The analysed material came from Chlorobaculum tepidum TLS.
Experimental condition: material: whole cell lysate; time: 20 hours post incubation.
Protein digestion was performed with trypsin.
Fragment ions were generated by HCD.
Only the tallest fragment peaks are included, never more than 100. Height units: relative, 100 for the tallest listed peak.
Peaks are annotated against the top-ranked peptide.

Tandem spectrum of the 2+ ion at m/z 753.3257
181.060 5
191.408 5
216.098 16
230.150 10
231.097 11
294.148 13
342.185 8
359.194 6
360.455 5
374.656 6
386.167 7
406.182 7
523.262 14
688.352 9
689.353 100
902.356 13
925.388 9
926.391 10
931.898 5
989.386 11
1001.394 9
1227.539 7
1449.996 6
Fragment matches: b2 = 216.098; y8 = 902.356; y9 = 989.386; y9-CH4SO iso1 = 926.391; y9-CH4SO = 925.388; b4-H2O = 386.167
Leading candidate: SQSTLSGGESM(ox)YDK (possible)